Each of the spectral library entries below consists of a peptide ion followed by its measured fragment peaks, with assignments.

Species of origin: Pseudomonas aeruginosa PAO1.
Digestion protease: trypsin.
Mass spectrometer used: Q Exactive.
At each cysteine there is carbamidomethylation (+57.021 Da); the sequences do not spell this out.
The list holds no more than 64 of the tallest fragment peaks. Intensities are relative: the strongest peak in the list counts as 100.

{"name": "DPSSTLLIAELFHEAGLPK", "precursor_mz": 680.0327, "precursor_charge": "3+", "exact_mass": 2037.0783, "mz_values": [157.13,167.08,175.12,185.09,187.14,199.18,201.09,213.09,214.12,215.14,226.15,227.18,240.10,244.17,258.11,266.15,282.11,284.16,300.12,302.17,314.17,351.13,355.16,376.71,395.16,400.00,449.74,452.18,480.83,508.25,583.27,614.35,655.32,699.85,719.91,751.41,897.45,898.47,968.48,1081.57,1141.61,1211.63,1212.65,1324.72,1529.29], "intensity_values": [6,9,9,82,9,17,8,48,18,17,13,10,9,100,31,9,45,11,11,9,9,11,12,12,9,9,9,11,11,10,12,12,11,12,16,40,13,34,37,31,13,42,55,17,14], "assignment": ["","","","a2","internal TL-CO","internal LL-CO","internal AE","b2","","internal TL","y2-H2O","internal LL","internal EAG-H2O","y2","internal EAG","","b3-H2O","internal STL-H2O","b3","internal STL","internal IAE","","","","internal HEAG","","y8(2+)","","","","b6-H2O","y6","","","","y7","","b9","","","","y11","","y12",""]}
Estimated probability: 0.99

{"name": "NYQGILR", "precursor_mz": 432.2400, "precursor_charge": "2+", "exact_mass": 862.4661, "mz_values": [156.11,157.13,158.09,159.08,159.11,169.10,171.11,175.12,177.11,181.10,186.12,187.11,188.07,191.08,204.13,205.10,216.10,219.15,228.13,232.11,233.09,240.13,247.14,250.12,261.09,271.18,278.11,284.68,287.17,288.20,297.15,299.17,303.20,304.17,304.20,315.17,347.21,372.12,375.20,401.29,406.17,410.73,434.24,444.22,446.27,450.27,458.31,462.23,472.22,474.27,533.31,549.34,561.30,568.36,569.34,586.37,606.36,677.40,708.39,746.41,749.43,759.41,764.43,842.51], "intensity_values": [4,4,10,9,39,22,6,47,12,9,9,24,9,12,41,3,9,10,16,3,28,7,7,94,9,17,8,7,10,22,8,10,34,15,4,14,7,7,16,8,3,3,8,12,11,39,100,15,3,6,6,6,3,11,49,98,30,37,3,3,10,75,57,29], "assignment": ["","","y1-NH3","","","","","y1","","","","","","","","","","","","","","","","a2","b2-NH3","y2-NH3","b2","","","y2","","internal QGI","","","","","","","","y3","b3","","","","","","y4","internal YQGI","","","","","","","y5-NH3","y5","","","","","y6","","",""]}
Estimated probability: 0.99

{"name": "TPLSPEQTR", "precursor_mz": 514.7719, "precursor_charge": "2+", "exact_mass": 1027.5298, "mz_values": [153.10,171.11,171.78,175.11,175.12,176.09,183.15,199.11,201.12,211.14,217.08,220.39,227.10,245.08,248.18,250.15,267.11,272.17,280.17,294.18,298.18,312.19,315.66,359.18,381.21,399.22,404.22,455.24,464.25,613.30,630.32,673.29,700.33,717.35,812.42,830.44,927.49], "intensity_values": [2,30,2,2,20,4,33,30,2,19,3,2,2,2,2,5,2,10,3,9,14,13,12,3,4,10,10,4,18,5,92,10,5,100,3,59,10], "assignment": ["","a2","","","y1","","internal PL-CO","b2","internal LS","internal PL","","","internal PE","","","","","","internal PLS-H2O","b3-H2O","internal PLS","b3","y5(2+)","y6(2+)","b4-H2O","b4","y3","y8-H2O(2+)","y8(2+)","y5-NH3","y5","","y6-NH3","y6","y7-H2O","y7","y8"]}
Estimated probability: 0.99